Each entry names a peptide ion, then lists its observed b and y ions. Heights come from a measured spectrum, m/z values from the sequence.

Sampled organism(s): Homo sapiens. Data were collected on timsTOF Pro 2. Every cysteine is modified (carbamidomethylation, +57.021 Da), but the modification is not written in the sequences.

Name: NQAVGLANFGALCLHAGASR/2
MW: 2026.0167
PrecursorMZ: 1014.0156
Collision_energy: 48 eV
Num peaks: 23
243.109 100 b2
314.146 100 b3
333.188 34 y3
390.210 31 y4
413.214 57 b4
461.247 15 y5
470.236 57 b5
583.320 32 b6
598.306 46 y6
654.357 37 b7
711.390 41 y7
871.420 16 y8
915.468 41 b9
984.504 15 y9
1055.542 47 y10
1112.563 15 y11
1156.611 75 b12
1259.631 57 y12
1373.674 38 y13
1444.711 18 y14
1557.795 57 y15
1614.817 54 y16
1694.843 68 b17

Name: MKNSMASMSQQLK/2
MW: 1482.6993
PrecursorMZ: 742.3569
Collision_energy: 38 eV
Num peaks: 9
260.197 94 y2
388.255 67 y3
516.314 36 y4
592.258 100 b5
603.346 33 y5
821.419 61 y7
892.456 59 y8
1110.528 56 y10
1224.571 50 y11

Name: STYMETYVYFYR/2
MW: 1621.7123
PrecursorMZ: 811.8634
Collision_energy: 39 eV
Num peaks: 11
352.150 69 b3
483.191 13 b4
485.251 23 y3
612.233 100 b5
648.314 47 y4
747.382 41 y5
910.446 24 y6
1011.493 44 y7
1140.536 50 y8
1271.577 20 y9
1434.640 11 y10

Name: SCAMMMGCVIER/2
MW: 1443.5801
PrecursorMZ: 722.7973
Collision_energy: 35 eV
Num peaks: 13
248.070 34 b2
304.162 20 y2
319.107 97 b3
417.246 9 y3
450.148 61 b4
581.188 37 b5
733.366 86 y6
769.250 33 b7
864.407 100 y7
929.281 8 b8
995.447 54 y8
1126.488 41 y9
1197.525 36 y10

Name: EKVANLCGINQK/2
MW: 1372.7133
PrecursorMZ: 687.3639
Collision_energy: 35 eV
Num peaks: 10
357.213 50 b3
389.214 12 y3
542.293 100 b5
559.320 33 y5
719.350 11 y6
872.429 31 b8
946.477 11 y8
985.514 29 b9
1017.515 12 y9
1116.583 60 y10

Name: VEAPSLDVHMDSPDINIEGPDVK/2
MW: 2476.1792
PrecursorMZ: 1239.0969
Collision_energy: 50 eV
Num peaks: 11
246.181 100 y2
458.261 46 y4
515.282 77 y5
712.351 74 b7
811.420 16 b8
1079.519 69 b10
1194.546 21 b11
1196.616 97 y11
1281.578 71 b12
1398.675 75 y13
1666.774 36 y15

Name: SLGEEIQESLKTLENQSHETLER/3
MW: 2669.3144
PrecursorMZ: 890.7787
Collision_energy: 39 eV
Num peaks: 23
258.145 100 b3
387.187 21 b4
516.230 63 b5
518.293 22 y4
557.268 42 y9++
647.336 9 y5
792.902 29 y13++
871.427 12 y7
886.415 20 b8
892.961 39 y15++
957.482 30 y16++
973.447 20 b9
1021.511 20 y17++
1077.021 25 b19++
1078.053 39 y18++
1086.531 18 b10
1127.545 9 b20++
1142.574 52 y19++
1207.096 41 y20++
1235.606 41 y21++
1242.571 10 y10
1248.609 12 b22++
1355.655 12 y11